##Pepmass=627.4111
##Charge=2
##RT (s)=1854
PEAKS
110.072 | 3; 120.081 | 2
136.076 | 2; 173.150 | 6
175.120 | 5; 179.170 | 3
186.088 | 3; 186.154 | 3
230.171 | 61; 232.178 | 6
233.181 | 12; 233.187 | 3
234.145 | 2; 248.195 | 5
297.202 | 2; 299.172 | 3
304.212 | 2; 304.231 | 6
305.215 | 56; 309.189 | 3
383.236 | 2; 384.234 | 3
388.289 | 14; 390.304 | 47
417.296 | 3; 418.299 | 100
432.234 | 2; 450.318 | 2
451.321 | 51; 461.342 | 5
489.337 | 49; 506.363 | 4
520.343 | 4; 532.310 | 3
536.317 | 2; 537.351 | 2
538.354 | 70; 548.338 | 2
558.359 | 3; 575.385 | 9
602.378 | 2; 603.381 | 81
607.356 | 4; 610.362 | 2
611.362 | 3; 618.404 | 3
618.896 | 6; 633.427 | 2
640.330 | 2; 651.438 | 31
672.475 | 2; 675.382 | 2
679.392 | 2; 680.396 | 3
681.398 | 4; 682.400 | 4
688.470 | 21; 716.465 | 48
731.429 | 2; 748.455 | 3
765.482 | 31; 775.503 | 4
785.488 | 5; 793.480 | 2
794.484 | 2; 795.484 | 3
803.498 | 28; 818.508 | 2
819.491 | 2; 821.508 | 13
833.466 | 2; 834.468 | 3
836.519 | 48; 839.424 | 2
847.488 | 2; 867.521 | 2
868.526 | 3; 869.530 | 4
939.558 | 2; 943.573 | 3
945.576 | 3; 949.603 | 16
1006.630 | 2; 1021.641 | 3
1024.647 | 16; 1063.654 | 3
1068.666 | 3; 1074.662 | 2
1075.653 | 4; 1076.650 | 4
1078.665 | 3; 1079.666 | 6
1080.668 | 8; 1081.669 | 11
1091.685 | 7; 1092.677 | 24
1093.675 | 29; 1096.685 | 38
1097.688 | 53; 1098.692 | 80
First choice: [TMTpro]-LAGGISK[TMTpro]
Posterior probability: 65%
Precursor neutral mass: 1252.808 Da
Labelled peaks: 451.321 y1, 538.354 y2, 651.438 y3, 765.482 y5, 836.519 y6, 418.299 b1, 489.337 b2, 603.381 b4, 716.465 b5, 803.498 b6, 520.343 y2-H2O, 633.427 y3-H2O, 748.455 y5-NH3, 818.508 y6-H2O, 819.491 y6-NH3, 785.488 b6-H2O, 390.304 a1, 461.342 a2, 575.385 a4, 688.470 a5, 775.503 a6, 618.404 p-H2O^2+, 618.896 p-NH3^2+, 186.088 AGG internal, 299.172 AGGI internal, 305.215 intact tag

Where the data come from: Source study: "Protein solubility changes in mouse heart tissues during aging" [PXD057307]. The specimen is from Mus musculus. The protease here was trypsin. Measured on Q Exactive HF (HCD).